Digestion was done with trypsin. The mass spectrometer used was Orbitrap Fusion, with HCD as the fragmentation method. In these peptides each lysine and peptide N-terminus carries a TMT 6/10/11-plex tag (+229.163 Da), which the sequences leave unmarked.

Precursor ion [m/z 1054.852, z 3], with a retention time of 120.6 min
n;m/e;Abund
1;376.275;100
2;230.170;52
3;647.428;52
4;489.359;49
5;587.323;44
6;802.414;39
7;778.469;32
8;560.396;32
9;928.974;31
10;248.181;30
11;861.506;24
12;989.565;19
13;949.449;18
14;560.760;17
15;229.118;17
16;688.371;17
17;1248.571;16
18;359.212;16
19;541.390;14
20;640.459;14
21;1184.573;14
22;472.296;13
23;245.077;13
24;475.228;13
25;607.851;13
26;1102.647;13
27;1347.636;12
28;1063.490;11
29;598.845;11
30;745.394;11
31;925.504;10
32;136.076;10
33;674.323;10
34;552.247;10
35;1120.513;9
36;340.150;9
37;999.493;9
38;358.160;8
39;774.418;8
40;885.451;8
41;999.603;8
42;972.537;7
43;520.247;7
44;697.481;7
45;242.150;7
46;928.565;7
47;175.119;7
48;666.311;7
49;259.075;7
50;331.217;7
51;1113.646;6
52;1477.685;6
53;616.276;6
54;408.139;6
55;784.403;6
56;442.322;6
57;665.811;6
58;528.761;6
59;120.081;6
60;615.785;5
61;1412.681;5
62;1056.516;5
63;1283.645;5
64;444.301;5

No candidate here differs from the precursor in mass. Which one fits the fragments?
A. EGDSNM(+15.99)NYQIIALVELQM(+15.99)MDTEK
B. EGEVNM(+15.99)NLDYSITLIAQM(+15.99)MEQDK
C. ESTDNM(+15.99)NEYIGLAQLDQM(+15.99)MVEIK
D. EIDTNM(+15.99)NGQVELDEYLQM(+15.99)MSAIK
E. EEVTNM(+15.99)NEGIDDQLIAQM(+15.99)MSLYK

EIDTNM(+15.99)NGQVELDEYLQM(+15.99)MSAIK, choice D.

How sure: secure, 98%
Annotated peaks:
136.076 imm Y
229.118 int ID
230.170 cleaved tag
242.150 int LQ
245.077 int DE
331.217 a1
340.150 int ELD-H2O
358.160 int ELD
359.212 b1
376.275 y1
408.139 int DEY
444.301 a2
472.296 b2
489.359 y2
552.247 int YLQM(+15.99)
560.396 y3
587.323 b3
647.428 y4
688.371 b4
774.418 a5
778.469 y5
784.403 b5-H2O
802.414 b5
861.506 y6-CH4SO
885.451 b6-CH4SO
925.504 y6
949.449 b6
989.565 y7-CH4SO
999.493 b7-CH4SO
1056.516 b8-CH4SO
1063.490 b7
1102.647 y8-CH4SO
1120.513 b8
1184.573 b9-CH4SO
1248.571 b9
1283.645 b10-CH4SO
1347.636 b10
1412.681 b11-CH4SO